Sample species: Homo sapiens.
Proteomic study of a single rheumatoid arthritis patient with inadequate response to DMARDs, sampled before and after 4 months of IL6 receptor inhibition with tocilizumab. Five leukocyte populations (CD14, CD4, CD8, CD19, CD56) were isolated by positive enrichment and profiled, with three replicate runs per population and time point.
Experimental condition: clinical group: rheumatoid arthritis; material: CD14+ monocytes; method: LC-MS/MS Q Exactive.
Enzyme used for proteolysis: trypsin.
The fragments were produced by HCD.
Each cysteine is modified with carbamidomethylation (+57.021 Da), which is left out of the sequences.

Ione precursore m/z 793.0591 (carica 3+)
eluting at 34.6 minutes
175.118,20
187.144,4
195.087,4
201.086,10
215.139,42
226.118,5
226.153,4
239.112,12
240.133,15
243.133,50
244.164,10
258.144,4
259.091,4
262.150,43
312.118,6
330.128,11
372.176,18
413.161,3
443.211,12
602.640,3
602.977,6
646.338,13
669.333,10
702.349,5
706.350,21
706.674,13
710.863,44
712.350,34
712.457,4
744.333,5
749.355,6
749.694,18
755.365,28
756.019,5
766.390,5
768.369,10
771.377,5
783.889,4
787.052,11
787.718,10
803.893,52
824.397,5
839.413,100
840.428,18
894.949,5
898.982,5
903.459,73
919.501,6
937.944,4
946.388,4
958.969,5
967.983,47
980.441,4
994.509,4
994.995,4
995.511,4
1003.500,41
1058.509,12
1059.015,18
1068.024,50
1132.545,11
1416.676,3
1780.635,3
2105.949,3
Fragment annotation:
175.118  y1+ +R
262.150  y2+ +S
919.501  y8+
646.338  y11++ +SER
710.863  y12++ +E
768.369  y13++ +D
803.893  y14++ +A
839.413  y15++ +A
903.459  y16++ +K
967.983  y17++ +E
1003.500  y18++ +A
669.333  y18+++
1068.024  y19++ +E
712.350  y19+++
1132.545  y20++ +E
755.365  y20+++
243.133  b2+ +LE
372.176  b3+ +E
443.211  b4+ +A
1058.509  b19++
702.349  y12-NH3++
894.949  y16-NH3++
958.969  y17-H2O++
994.995  y18-NH3++
1059.015  y19-H2O++
215.139  a2+
787.052  prec-H2O+++
201.086  internal-EA
240.133  internal-EK-H2O
258.144  internal-EK
259.091  internal-EE
312.118  internal-EEA-H2O
330.128  internal-EEA
Interpretation: LEEAEKAADESERGMKVIESR
Probability correct: 0.99
Modified residues: none | Mass error: -1.5 ppm | Matched intensity: 80% | Bonds covered: 13 of 20 | From protein: Tropomyosin alpha-1 chain (TPM1, P09493) | Residues: 113-133 | Protein's organism: Homo sapiens